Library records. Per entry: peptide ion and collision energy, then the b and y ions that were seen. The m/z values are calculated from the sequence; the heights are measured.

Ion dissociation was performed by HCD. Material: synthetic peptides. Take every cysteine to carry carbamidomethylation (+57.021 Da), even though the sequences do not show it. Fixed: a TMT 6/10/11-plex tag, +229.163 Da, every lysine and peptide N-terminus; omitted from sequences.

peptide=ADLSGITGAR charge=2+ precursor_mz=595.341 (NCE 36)
175.119 [680] <y1>
246.156 [20] <y2>
301.207 [220] <b1>
303.178 [90] <y3>
404.225 [90] <y4>
416.234 [950] <b2>
517.309 [20] <y5>
529.318 [180] <b3>
574.331 [240] <y6>
616.350 [210] <b4>
661.363 [240] <y7>
673.372 [840] <b5>
774.447 [1000] <y8>
786.456 [450] <b6>
887.504 [220] <b7>
889.474 [300] <y9>
944.525 [260] <b8>
1015.562 [250] <b9>

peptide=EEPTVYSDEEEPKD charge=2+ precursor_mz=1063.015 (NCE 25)
359.213 [290] <b1>
488.255 [780] <b2>
588.355 [1000] <y3>
717.398 [260] <y4>
785.424 [270] <b5>
846.441 [70] <y5>
883.912 [150] <y13 2+>
948.488 [200] <b6>
975.483 [350] <y6>
996.496 [450] <b13 2+>
1035.520 [170] <b7>
1150.547 [310] <b8>
1177.542 [170] <y8>
1340.605 [140] <y9>
1408.632 [120] <b10>
1537.674 [130] <b11>

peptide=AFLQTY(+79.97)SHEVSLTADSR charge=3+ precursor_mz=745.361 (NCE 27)
175.119 [60] <y1>
262.151 [1000] <y2>
301.207 [50] <b1>
448.215 [70] <y4>
549.263 [70] <y5>
557.778 [130] <y10 2+>
561.360 [40] <b3>
601.294 [80] <y11 2+>
629.297 [260] <b8 2+>
662.347 [90] <y6>
689.418 [90] <b4>
693.818 [770] <b9 2+>
743.352 [680] <b10 2+>
749.379 [350] <y7>
773.333 [60] <y13 2+>
786.868 [130] <b11 2+>
843.411 [90] <b12 2+>
848.447 [340] <y8>
893.934 [60] <b13 2+>
929.453 [40] <b14 2+>
977.490 [190] <y9>
986.966 [720] <b15 2+>
1120.528 [70] <b7>

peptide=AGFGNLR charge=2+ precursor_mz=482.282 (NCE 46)
175.119 [1000] <y1>
288.203 [100] <y2>
301.207 [290] <b1>
358.229 [530] <b2>
402.246 [20] <y3>
459.267 [50] <y4>
505.297 [390] <b3>
562.319 [430] <b4>
606.336 [30] <y5>
663.357 [100] <y6>
676.362 [360] <b5>